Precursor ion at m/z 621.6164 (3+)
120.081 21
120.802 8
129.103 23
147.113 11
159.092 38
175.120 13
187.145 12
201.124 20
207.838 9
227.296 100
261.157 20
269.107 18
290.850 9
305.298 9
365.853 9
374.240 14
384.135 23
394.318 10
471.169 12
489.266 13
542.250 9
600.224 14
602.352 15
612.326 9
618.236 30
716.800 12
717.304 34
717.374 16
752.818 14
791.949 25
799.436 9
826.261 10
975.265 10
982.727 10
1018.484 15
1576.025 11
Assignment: MHDSFVQDWDLDINK (0.99)
Modifications: none | Elemental formula: C82H119N21O27S | Precursor mass error: -1.7 ppm | Share of listed intensity explained: 50% | Cleavages seen: 12 of 14 | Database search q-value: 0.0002 | Protein: Bifunctional TH2 protein, mitochondrial (TH2, F4KFT7) | Residues the ladder does not order: M1-H2, D8-W9
Labelled peaks:
120.081 21 F immonium
120.802 8 n/a
129.103 23 y1-H2O
147.113 11 y1
159.092 38 W immonium
175.120 13 n/a
187.145 12 n/a
201.124 20 n/a
207.838 9 n/a
227.296 100 n/a
261.157 20 y2
269.107 18 b2
290.850 9 n/a
305.298 9 n/a
365.853 9 n/a
374.240 14 y3
384.135 23 b3
394.318 10 n/a
471.169 12 b4
489.266 13 y4
542.250 9 n/a
600.224 14 b5-H2O
602.352 15 y5
612.326 9 n/a
618.236 30 b5
716.800 12 n/a
717.304 34 b6
717.374 16 y6
752.818 14 n/a
791.949 25 n/a
799.436 9 n/a
826.261 10 n/a
975.265 10 n/a
982.727 10 n/a
1018.484 15 y8
1576.025 11 n/a

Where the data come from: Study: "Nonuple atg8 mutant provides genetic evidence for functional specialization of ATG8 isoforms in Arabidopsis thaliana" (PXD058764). Sample from Arabidopsis thaliana. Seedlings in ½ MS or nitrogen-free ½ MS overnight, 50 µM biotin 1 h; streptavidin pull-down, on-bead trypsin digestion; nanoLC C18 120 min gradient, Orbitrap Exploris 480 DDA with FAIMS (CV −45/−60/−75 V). Protein digestion was performed with trypsin. Instrument: Orbitrap Exploris 480 (fragmentation by HCD).